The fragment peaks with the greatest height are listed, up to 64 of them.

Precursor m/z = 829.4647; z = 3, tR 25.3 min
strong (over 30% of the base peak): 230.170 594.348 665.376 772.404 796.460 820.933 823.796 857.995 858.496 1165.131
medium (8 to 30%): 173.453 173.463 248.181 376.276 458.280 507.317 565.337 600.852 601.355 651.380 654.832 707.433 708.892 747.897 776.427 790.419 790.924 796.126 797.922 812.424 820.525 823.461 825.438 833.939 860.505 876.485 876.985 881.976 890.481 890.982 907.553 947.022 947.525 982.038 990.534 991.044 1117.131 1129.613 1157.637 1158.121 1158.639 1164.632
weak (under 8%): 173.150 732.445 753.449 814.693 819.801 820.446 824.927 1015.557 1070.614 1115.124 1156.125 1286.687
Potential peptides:
#1 [+229.1629]-K[+100.0160]AQDK[+229.1629]AESYSLISMK[+229.1629] [high, 90%]
Chemical formula: C101[13C]12H187N22[15N]3O34S
Monoisotopic mass: 2485.3707 Da
Precursor error: +0.6 ppm
Matched intensity: 54%
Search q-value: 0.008
Protein: A-kinase anchor protein 3 (AKAP3, O75969)
Protein positions: 396-410
Species: Homo sapiens
Precursor neutral mass: 2485.372 Da
Ions assigned: intact tag (230.170), y1 (376.276), b1 (458.280), y2 (507.317), b5^2+ (565.337), y3 (594.348), b6^2+ (600.852), QDK[+229.1629] internal (601.355), b7^2+ (665.376), y4 (707.433), b8^2+ (708.892), b4 (772.404), b9^2+ (790.419), b9^2+ iso1 (790.924), precursor-H2O^3+ (823.461), precursor-NH3^3+ (823.796), b10-H2O^2+ (824.927), b10^2+ (833.939), y11^2+ (857.995), y11^2+ iso1 (858.496), b11^2+ (890.481), b11^2+ iso1 (890.982), y6 (907.553), b12^2+ (947.022), b12^2+ iso1 (947.525), b13^2+ (990.534), b13^2+ iso1 (991.044), y7 (1070.614), y8 (1157.637), y8 iso1 (1158.639), y9 (1286.687)

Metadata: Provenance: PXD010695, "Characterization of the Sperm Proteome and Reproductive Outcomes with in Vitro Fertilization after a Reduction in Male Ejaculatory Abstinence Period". Sample from Homo sapiens. Conditions of this sample: material: sperm from semen; clinical group: normal. The digestion used trypsin. MS/MS on Orbitrap Fusion, fragmentation by HCD.